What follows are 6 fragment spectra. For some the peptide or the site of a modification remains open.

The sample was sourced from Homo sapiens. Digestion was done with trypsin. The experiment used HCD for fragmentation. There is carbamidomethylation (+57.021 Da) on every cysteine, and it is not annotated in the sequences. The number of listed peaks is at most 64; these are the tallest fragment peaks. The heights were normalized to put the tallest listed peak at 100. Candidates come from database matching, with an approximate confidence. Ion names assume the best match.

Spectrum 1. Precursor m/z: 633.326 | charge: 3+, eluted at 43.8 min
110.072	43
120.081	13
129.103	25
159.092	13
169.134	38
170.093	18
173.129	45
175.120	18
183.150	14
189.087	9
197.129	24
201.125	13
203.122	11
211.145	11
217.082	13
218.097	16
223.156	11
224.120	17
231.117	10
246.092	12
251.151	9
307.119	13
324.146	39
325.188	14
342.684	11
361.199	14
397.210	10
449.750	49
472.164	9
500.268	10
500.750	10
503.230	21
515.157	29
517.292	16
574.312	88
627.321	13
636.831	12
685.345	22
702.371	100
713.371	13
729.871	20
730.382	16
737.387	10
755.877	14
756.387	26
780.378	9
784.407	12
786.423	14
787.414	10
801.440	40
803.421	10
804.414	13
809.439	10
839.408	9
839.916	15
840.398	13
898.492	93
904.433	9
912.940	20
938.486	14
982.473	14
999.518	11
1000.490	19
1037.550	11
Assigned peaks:
- imm(W), 159.092
- internal PV-CO, 169.134
- y1, 175.120
- internal PL-CO, 183.150
- internal DT-CO, 189.087
- internal PV, 197.129
- internal PL, 211.145
- internal DT, 217.082
- a2, 218.097
- b2, 246.092
- internal PVQ, 325.188
- y2, 361.199
- internal PLAD, 397.210
- y8^2, 449.750
- y9^2, 500.268
- b9^2, 500.750
- b4, 503.230
- y4, 517.292
- y5, 574.312
- parent-H2O^3, 627.321
- y6-NH3, 685.345
- y6, 702.371
- b6, 713.371
- b7, 784.407
- y7, 801.440
- y8, 898.492
- b9-H2O, 982.473
- b9, 1000.490
Possible identities:
1. NMKQ[+0.9840]PLADTPVQGGVWR: 80%
2. N[+0.9840]MKQPLADTPVQGGVWR: 20%
These differ only in where the modification sits.

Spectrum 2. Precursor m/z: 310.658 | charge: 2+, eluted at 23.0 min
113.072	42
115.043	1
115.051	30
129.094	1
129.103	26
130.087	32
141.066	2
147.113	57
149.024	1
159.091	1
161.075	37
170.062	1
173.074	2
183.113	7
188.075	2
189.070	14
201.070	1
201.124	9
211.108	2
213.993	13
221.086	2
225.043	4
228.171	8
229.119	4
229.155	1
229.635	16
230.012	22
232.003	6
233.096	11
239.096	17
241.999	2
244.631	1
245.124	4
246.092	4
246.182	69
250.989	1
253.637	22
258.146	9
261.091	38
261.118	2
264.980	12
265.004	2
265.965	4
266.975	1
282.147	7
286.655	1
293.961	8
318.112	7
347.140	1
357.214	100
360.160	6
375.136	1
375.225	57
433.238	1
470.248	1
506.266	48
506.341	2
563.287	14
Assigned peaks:
- b2, 115.051
- y1-H2O, 129.103
- y1-NH3, 130.087
- y1, 147.113
- internal GM-CO, 161.075
- internal GM, 189.070
- internal EV-CO, 201.124
- internal EV-H2O, 211.108
- y2-H2O, 228.171
- internal EV, 229.119
- y2-NH3, 229.155
- internal ME-CO, 233.096
- y4-H2O^2, 244.631
- y4-NH3^2, 245.124
- b3, 246.092
- y2, 246.182
- y4^2, 253.637
- internal ME, 261.091
- y5^2, 282.147
- internal GME, 318.112
- a4, 347.140
- y3-H2O, 357.214
- internal MEV, 360.160
- b4, 375.136
- y3, 375.225
- y4, 506.266
- y5, 563.287
Possible identities:
1. GGMEVK: 95%

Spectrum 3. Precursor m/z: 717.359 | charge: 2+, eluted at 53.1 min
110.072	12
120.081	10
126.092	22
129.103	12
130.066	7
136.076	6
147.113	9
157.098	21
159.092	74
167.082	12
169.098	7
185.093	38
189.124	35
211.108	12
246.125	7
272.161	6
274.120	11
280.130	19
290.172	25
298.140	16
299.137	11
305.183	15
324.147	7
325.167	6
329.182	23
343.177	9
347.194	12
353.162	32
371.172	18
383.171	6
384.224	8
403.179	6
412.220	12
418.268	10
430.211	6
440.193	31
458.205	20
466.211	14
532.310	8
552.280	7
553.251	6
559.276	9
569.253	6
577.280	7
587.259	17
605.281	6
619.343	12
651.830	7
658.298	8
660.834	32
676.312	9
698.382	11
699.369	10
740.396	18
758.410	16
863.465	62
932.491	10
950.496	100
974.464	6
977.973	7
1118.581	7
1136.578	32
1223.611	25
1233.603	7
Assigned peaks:
- imm(F), 120.081
- y1-H2O, 129.103
- y1, 147.113
- internal PS-CO, 157.098
- imm(W), 159.092
- internal PS-H2O, 167.082
- internal PS, 185.093
- b2, 211.108
- internal SW-CO, 246.125
- internal LGT, 272.161
- internal SW, 274.120
- b3-H2O, 280.130
- b3, 298.140
- internal PSN, 299.137
- y3, 305.183
- internal PSW-H2O, 353.162
- internal PSW, 371.172
- internal PSNL, 412.220
- y4, 418.268
- internal PSWS, 458.205
- b4-H2O, 466.211
- y5, 532.310
- y6, 619.343
- y12-H2O^2, 651.830
- y12^2, 660.834
- y7-H2O, 698.382
- y7-NH3, 699.369
- y8, 863.465
- y9-H2O, 932.491
- y9, 950.496
- y10, 1136.578
- y11, 1223.611
Possible identities:
1. [+42.0106]-APSWSFPSNLGTK: 99%

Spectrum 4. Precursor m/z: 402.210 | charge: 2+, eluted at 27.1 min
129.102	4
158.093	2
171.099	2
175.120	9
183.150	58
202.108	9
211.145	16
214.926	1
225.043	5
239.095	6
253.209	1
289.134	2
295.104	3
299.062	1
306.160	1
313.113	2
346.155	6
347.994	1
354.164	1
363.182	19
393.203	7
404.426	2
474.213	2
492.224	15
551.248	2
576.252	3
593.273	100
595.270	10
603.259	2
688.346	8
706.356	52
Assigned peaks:
- y1-NH3, 158.093
- y1, 175.120
- a2, 183.150
- b2, 211.145
- y2-NH3, 289.134
- y2, 306.160
- y3-NH3, 346.155
- y3, 363.182
- parent-H2O^2, 393.203
- y4-H2O, 474.213
- y4, 492.224
- y5-NH3, 576.252
- y5, 593.273
- y6-H2O, 688.346
- y6, 706.356
Possible identities:
1. PLTEGMR: 99%

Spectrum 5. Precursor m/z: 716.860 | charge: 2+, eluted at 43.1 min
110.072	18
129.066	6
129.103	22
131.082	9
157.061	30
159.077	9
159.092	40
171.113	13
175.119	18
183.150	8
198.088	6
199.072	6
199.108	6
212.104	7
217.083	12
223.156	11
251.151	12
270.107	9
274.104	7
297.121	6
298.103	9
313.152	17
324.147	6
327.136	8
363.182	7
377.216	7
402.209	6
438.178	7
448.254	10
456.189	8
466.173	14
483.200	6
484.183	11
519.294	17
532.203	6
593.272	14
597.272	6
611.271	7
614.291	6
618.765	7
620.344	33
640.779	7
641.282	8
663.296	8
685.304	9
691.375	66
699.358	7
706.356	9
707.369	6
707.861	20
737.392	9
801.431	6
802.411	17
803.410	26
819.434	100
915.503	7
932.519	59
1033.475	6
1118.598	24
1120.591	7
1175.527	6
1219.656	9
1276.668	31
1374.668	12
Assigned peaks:
- a1, 129.066
- internal GT-CO, 131.082
- b1, 157.061
- internal GT, 159.077
- imm(W), 159.092
- y1, 175.119
- b3-H2O, 297.121
- b3-NH3, 298.103
- y3, 377.216
- y4, 448.254
- b4-H2O, 483.200
- b4-NH3, 484.183
- y5, 519.294
- b5-NH3, 597.272
- b5, 614.291
- y6, 620.344
- y7, 691.375
- parent-H2O^2, 707.861
- y8-H2O, 801.431
- y8-NH3, 802.411
- y8, 819.434
- y9, 932.519
- y10, 1118.598
- y11, 1219.656
- y12, 1276.668
Possible identities:
1. [+42.0106]-NGTWLQATAATTR: 90%

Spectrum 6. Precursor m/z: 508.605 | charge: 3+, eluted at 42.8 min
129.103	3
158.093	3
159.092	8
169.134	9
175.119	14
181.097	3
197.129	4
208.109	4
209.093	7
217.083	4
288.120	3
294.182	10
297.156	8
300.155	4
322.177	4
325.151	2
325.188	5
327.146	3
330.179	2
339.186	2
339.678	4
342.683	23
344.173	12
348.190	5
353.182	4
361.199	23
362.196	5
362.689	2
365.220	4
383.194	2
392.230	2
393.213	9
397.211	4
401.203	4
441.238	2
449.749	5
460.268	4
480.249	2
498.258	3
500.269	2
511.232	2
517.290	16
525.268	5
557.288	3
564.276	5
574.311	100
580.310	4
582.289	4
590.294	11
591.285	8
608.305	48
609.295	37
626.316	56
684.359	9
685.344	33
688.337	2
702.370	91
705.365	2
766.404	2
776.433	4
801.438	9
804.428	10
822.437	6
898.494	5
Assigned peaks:
- y1-NH3, 158.093
- imm(W), 159.092
- internal PV-CO, 169.134
- y1, 175.119
- internal PV, 197.129
- b2-H2O, 208.109
- b2-NH3, 209.093
- internal DT, 217.083
- internal ADT, 288.120
- internal LAD, 300.155
- b3-NH3, 322.177
- internal PVQ, 325.188
- y2-NH3, 344.173
- y2, 361.199
- b4-H2O, 392.230
- b4-NH3, 393.213
- internal PLAD, 397.211
- internal LADT, 401.203
- y8-NH3^2, 441.238
- y8^2, 449.749
- y3, 460.268
- internal PLADT, 498.258
- y9^2, 500.269
- y4, 517.290
- b5, 525.268
- y5-NH3, 557.288
- y5, 574.311
- b6-H2O, 608.305
- b6-NH3, 609.295
- b6, 626.316
- y6-NH3, 685.344
- y6, 702.370
- y7, 801.438
- b8-H2O, 804.428
- b8, 822.437
- y8, 898.494
Possible identities:
1. QPLADTPVQGGVWR: 99%